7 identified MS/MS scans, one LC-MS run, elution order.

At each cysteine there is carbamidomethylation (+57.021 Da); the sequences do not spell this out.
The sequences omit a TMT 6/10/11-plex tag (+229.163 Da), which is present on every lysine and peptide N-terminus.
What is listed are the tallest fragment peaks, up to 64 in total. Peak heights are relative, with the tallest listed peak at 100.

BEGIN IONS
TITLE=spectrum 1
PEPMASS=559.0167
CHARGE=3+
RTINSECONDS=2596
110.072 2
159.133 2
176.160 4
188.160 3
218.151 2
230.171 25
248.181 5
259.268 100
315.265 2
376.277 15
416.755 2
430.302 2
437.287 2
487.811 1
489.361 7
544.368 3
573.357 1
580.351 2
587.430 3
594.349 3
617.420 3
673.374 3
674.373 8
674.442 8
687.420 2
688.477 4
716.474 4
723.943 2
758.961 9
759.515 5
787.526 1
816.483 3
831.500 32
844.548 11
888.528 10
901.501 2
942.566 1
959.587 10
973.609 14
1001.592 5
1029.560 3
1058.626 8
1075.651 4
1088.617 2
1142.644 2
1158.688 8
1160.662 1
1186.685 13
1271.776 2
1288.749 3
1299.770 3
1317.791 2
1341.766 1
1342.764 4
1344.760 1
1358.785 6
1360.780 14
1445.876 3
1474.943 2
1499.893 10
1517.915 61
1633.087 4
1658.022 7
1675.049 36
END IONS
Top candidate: KEN[+0.9840]GLGQLK (confidence 99%)
Explained peaks:
1675.049,p
831.500,b3
230.171,tag ion
376.277,y1
1186.685,b7
844.548,y6
888.528,b4
674.442,y4
1158.688,a7
1058.626,b6
489.361,y2
716.474,b2
688.477,a2
587.430,b1
1299.770,b8
617.420,y3
1088.617,y8
1271.776,a8
787.526,y5

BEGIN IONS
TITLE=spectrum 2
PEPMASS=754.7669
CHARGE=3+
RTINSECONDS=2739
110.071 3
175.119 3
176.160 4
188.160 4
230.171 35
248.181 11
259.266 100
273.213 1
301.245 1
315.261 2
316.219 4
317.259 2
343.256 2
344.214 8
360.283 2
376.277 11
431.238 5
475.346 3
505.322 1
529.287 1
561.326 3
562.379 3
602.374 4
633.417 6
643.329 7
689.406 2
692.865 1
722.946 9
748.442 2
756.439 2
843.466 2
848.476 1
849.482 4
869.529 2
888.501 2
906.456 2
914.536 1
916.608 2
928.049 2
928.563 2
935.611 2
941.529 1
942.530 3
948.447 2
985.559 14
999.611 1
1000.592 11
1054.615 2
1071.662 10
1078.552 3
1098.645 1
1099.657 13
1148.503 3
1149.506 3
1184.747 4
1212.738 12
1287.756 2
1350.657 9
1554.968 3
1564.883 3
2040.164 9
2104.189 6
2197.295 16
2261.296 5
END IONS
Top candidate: NPSDKVLPGM[+15.9949]N[+0.9840]ASVK with an M+1 precursor (confidence 90%)
Explained peaks:
230.171,tag ion
985.559,y8-CH4SO
1099.657,b6
1212.738,b7
376.277,y1
1000.592,b5
1071.662,a6
344.214,b1
643.329,b4
633.417,y4
2261.296,p
1184.747,a7
316.219,a1
475.346,y2
562.379,y3
1554.968,y11-CH4SO
1564.883,b11-CH4SO
888.501,y7-CH4SO
748.442,y5
1098.645,y9-CH4SO

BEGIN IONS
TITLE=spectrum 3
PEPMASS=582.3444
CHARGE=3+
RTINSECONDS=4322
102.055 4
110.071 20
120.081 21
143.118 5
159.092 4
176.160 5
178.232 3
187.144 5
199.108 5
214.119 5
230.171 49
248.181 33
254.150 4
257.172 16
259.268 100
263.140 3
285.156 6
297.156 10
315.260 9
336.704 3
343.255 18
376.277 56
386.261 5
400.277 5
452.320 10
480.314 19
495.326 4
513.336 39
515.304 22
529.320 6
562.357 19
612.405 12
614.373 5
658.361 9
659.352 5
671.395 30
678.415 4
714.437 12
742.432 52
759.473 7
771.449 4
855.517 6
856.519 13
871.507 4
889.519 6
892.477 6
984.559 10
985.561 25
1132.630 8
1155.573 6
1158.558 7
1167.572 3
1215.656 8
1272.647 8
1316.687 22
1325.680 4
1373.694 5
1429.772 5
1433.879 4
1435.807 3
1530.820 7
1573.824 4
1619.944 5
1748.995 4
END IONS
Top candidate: GLDVGAIEFVHK with an M+2 precursor (confidence 98%)
Explained peaks:
376.277,y1
742.432,b6
230.171,tag ion
513.336,y2
671.395,b5
985.561,b8 13C
515.304,b3
120.081,Imm-F
110.071,Imm-H
257.172,y2(2+)
856.519,b7 13C
612.405,y3
714.437,a6
984.559,b8
759.473,y4
855.517,b7
614.373,b4
400.277,b2
102.055,Imm-E
495.326,y2-H2O

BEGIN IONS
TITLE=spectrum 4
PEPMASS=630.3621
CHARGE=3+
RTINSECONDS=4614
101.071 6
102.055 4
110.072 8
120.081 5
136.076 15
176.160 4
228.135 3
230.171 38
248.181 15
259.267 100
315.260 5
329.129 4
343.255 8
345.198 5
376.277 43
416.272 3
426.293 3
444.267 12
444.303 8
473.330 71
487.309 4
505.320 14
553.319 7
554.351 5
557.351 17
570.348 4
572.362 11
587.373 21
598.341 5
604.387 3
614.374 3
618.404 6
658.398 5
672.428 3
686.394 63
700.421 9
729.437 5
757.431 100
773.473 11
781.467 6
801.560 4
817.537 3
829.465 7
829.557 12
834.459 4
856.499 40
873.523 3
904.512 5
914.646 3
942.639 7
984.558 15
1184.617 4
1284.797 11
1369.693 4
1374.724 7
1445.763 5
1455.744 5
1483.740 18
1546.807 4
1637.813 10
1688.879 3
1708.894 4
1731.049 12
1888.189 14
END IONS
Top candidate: DVLEAVQMSVNPK with an M+1 precursor (confidence 99%)
Explained peaks:
757.431,b5
473.330,y2
686.394,b4
376.277,y1
856.499,b6
230.171,tag ion
587.373,y3
557.351,b3
984.558,b7
444.267,b2
773.473,y5
101.071,Imm-Q
345.198,b1
904.512,y6
658.398,a4
729.437,a5
1184.617,b9-H2O
102.055,Imm-E
570.348,y3-NH3
228.135,int VQ
416.272,a2

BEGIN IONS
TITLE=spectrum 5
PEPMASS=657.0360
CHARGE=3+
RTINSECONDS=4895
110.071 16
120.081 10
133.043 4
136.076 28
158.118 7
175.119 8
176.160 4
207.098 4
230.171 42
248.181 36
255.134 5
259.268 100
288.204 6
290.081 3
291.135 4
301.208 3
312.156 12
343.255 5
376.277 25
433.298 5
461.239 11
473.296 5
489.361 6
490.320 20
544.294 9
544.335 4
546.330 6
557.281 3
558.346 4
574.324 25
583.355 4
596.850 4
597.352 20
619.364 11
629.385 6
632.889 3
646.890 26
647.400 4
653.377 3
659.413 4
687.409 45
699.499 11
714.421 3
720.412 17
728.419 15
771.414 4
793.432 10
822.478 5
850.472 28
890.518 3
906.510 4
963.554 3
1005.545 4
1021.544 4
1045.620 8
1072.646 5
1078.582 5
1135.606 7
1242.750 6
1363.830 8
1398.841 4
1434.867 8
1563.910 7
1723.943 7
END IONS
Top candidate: ACLLYIDGLTENK with an M+1 precursor (confidence 99%)
Explained peaks:
687.409,b4
230.171,tag ion
136.076,Imm-Y
850.472,b5
574.324,b3
376.277,y1
490.320,y2
720.412,y4
619.364,y3
461.239,b2
1135.606,b8
546.330,a3
1078.582,b7
822.478,a5
473.296,y2-NH3
659.413,a4
1005.545,y7
133.043,Imm-C(cam)
301.208,b1
890.518,y6
963.554,b6

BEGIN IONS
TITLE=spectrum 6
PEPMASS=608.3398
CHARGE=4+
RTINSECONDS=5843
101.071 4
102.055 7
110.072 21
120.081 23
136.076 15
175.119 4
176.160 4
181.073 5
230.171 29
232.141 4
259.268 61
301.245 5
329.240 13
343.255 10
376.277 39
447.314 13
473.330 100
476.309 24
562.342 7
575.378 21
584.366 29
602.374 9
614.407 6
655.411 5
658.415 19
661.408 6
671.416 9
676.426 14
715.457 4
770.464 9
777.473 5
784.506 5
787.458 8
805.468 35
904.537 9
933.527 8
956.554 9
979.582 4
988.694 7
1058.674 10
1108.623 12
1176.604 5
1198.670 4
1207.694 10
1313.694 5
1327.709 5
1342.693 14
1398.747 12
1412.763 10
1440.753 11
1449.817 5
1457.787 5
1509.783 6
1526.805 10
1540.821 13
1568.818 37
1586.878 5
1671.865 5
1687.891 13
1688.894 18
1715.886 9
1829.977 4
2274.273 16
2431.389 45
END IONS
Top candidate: VFVTEVQAESVQFLEPK + a sodium ion in place of a proton (+21.982 Da) (site open) (confidence 90%)
Explained peaks:
473.330,y2
376.277,y1
1568.818,b12
805.468,b5
230.171,tag ion
584.366,y3-H2O
476.309,b2
120.081,Imm-F
575.378,b3
658.415,b4-H2O
1688.894,a13 13C
676.426,b4
1687.891,a13
329.240,b1
1540.821,a12
1398.747,y10
1440.753,b11
1526.805,y11
1412.763,a11
602.374,y3
904.537,b6
1715.886,b13
787.458,b5-H2O
102.055,Imm-E
1509.783,y11-NH3
777.473,a5
301.245,a1
1327.709,y9
101.071,Imm-Q
715.457,y4

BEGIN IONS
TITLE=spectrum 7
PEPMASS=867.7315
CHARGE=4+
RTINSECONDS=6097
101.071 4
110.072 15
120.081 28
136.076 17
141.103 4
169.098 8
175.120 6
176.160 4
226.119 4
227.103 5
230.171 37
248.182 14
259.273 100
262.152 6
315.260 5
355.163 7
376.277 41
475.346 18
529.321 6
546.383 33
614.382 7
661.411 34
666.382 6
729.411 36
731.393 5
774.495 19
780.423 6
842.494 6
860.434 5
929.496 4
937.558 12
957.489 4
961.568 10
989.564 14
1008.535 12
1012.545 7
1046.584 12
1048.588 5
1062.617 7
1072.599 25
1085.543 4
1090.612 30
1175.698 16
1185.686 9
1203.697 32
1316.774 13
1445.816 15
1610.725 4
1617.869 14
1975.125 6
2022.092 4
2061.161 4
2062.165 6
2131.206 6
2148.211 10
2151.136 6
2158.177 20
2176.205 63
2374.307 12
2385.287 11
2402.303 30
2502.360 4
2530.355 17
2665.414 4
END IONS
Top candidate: IRDDLFTLLEGDKSNPEQYLDAVK with an M+1 precursor (confidence 99%)
Explained peaks:
2176.205,b15
376.277,y1
230.171,tag ion
729.411,b4
661.411,y4
546.383,y3
1203.697,b8
2402.303,b17
1090.612,b7
120.081,Imm-F
1072.599,b7-H2O
2158.177,b15-H2O
774.495,y5
475.346,y2
136.076,Imm-Y
2530.355,b18
1175.698,a8
1445.816,b10
989.564,b6
1617.869,b12
1316.774,b9
2374.307,a17
937.558,y6
2385.287,b17-NH3
2148.211,a15
961.568,a6
1185.686,b8-H2O
614.382,b3
355.163,int PEQ
1062.617,a7
2062.165,b14
2151.136,y15
842.494,b5
1975.125,b13
227.103,int PE
315.260,a1
1048.588,y7-NH3
2022.092,y14
101.071,Imm-Q
2502.360,a18

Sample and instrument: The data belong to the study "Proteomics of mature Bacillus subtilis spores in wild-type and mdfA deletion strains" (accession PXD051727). Origin (species): Bacillus subtilis PY79. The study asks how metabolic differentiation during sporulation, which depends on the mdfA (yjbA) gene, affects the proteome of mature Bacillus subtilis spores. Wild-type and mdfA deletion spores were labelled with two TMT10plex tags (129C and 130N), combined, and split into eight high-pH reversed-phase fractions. Sample details: strain: PY79; material: mature spores; extract: high pH reversed-phase peptide fraction; fraction: 5. Digest: trypsin. Acquisition instrument: Orbitrap Fusion.